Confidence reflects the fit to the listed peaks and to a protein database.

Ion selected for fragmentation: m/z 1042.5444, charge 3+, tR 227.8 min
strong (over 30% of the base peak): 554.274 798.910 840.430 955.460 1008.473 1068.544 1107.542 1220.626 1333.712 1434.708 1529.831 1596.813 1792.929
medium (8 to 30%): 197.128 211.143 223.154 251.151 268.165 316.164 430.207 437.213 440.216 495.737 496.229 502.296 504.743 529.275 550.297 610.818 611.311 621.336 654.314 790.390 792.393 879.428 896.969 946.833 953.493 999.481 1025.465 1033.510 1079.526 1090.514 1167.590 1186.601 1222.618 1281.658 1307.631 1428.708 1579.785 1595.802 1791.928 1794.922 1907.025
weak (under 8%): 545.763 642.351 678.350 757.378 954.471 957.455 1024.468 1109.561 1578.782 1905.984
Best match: HIADLAGNSEVILPVPAFNVIN[Deamidated]GGSHAGNKL
How sure: high
Could also be: none
Modified residues: deamidation on N22; Molecular formula: C139H221N39O43; Precursor error: -6.1 ppm; Bonds covered: 18 of 30; Protein match: Alpha-enolase (ENO1, P06733); Protein positions: 133-163
Labelled peaks:
197.128: internal-PV
211.143: internal-LP
223.154: a2
251.151: b2
268.165: internal-VPA
316.164: internal-PAF
430.207: internal-PAFN
437.213: b4
440.216: b9^2+
495.737: b10-H2O^2+
496.229: b10-NH3^2+
502.296: y5
504.743: b10^2+
529.275: internal-PAFNV
545.763: b11-NH3^2+
550.297: b5
554.274: b11^2+
610.818: b12^2+
621.336: b6
678.350: b7
790.390: y16-NH3^2+
792.393: b8
798.910: y16^2+
840.430: y9
879.428: b9
896.969: y18^2+
955.460: y10
1008.473: b10
1068.544: y11
1090.514: b11-NH3
1107.542: b11
1220.626: b12
1281.658: y13
1333.712: b13
1428.708: y14
1529.831: b15
1578.782: y16-H2O
1579.785: y16-NH3
1596.813: y16
1792.929: y18

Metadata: Taxon: Homo sapiens. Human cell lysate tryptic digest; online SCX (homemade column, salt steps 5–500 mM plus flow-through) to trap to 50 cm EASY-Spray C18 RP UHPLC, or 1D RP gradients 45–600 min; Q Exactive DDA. Experimental condition: material: cell lysate tryptic digest; method: 1D RP UHPLC-MS/MS, 360 min gradient. The data were collected using HCD fragmentation.